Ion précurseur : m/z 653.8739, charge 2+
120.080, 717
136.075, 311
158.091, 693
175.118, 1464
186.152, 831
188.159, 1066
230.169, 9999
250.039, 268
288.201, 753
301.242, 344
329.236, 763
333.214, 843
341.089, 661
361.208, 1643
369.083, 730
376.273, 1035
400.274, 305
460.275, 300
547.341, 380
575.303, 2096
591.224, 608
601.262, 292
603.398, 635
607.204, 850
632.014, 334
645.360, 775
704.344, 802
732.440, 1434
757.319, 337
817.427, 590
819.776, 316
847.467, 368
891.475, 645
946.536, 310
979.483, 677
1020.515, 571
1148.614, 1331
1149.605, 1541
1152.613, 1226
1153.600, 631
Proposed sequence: (+229.16)-MVDELNK(+229.16)
Certainty: almost certain
Competing matches: none
Mods: a TMT 6/10/11-plex tag on the N-terminus and a TMT 6/10/11-plex tag on K7; Theoretical neutral mass: 1305.7368 Da; Mass error: -2.7 ppm; Protein's organism: Rattus norvegicus; Order taken from the database: none
Fragment assignments:
  376.273 y1
  603.398 y3
  732.440 y4
  847.467 y5
  946.536 y6
  361.208 b1
  460.275 b2
  575.303 b3
  704.344 b4
  817.427 b5
  333.214 a1
  645.360 precursor-NH3^2
  230.169 tag ion

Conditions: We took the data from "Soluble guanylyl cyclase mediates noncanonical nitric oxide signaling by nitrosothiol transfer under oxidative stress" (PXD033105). Species listed for the study: Mus musculus and Rattus norvegicus. Enzyme: trypsin. The instrument used was Q Exactive HF.